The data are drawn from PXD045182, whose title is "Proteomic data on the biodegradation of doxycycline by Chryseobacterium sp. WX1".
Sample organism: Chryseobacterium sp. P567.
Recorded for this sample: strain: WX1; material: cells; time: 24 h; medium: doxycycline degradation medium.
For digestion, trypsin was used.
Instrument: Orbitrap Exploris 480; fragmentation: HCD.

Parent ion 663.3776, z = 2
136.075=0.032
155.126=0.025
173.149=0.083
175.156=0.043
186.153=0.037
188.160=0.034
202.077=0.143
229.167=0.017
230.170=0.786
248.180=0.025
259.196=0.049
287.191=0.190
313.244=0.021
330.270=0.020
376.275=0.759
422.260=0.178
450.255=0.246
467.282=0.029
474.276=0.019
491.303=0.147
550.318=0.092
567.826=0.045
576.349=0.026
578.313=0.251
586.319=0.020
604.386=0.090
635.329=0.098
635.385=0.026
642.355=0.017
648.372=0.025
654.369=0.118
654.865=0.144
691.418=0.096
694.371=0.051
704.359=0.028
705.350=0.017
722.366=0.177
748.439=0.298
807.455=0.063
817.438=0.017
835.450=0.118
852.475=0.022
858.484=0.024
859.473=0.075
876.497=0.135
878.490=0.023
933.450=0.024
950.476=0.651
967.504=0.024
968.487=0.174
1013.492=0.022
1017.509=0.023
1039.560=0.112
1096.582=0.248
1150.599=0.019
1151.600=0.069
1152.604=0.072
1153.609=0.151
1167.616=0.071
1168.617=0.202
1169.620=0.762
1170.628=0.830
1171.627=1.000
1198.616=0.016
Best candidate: (+229.16)-GYQGSLDK(+229.16) (confident)
Calculated mass: 1324.7393 Da; Precursor mass error: +1.0 ppm; Share of listed intensity explained: 54%; Bond coverage: 7 of 7; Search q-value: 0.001; Source protein: T9SS type A sorting domain-containing protein (EU348_09295, A0A411DLX3)
Marked peaks: 230.170 -> cleaved tag; 376.275 -> y_1; 950.476 -> b_7; 748.439 -> y_5; 578.313 -> b_3; 450.255 -> b_2; 287.191 -> b_1; 422.260 -> a_2; 722.366 -> b_5; 491.303 -> y_2; 654.865 -> parent-NH3++; 876.497 -> y_6; 654.369 -> parent-H2O++; 835.450 -> b_6; 1039.560 -> y_7; 635.329 -> b_4; 691.418 -> y_4; 550.318 -> a_3; 604.386 -> y_3; 859.473 -> y_6-NH3; 807.455 -> a_6; 694.371 -> a_5; 259.196 -> a_1; 136.075 -> imm. Y; 704.359 -> b_5-H2O; 933.450 -> b_7-NH3; 858.484 -> y_6-H2O; 474.276 -> y_2-NH3; 817.438 -> b_6-H2O